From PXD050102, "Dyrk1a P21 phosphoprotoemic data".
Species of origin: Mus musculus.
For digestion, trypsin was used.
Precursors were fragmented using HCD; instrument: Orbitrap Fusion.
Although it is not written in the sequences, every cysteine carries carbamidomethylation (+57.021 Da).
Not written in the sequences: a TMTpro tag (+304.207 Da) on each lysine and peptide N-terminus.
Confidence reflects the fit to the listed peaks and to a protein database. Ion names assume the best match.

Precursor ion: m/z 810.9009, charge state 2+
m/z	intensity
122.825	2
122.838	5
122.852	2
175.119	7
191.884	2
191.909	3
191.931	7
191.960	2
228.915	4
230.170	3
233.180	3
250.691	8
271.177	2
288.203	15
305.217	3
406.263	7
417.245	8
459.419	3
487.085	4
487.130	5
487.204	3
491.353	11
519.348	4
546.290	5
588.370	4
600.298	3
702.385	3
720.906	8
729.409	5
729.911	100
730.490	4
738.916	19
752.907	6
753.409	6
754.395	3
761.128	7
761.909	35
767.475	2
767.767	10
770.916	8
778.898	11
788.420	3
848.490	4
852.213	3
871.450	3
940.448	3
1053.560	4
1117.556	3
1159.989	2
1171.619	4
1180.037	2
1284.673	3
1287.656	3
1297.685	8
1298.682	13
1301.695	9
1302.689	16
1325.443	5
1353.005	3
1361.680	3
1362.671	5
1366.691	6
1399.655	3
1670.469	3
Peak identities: 175.119 (y(1)); 271.177 (y(2)-17); 288.203 (y(2)); 305.217 (whole tag); 406.263 (b(1)); 417.245 (y(3)); 491.353 (a(2)); 519.348 (b(2)); 546.290 (y(4)); 588.370 (b(3)-98); 761.909 (prec-98(2+)); 778.898 (prec-64(2+)); 788.420 (y(6)); 848.490 (b(5)-98); 871.450 (y(7)-64); 1117.556 (y(9)-98)
First choice: TLS[Phospho]M[Oxidation]IEEEIR, probability 0.99
Formula: C59[13C]7H115N14[15N]2O26PS
Explained intensity: 27%
Bonds covered: 7 of 9
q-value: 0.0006
Protein match: PALM2-AKAP2 fusion protein (Pakap, O54931)
Position in protein: 934-943
Observed mass: 1619.787 Da
Residues the ladder does not order: S3-M4, I5-E6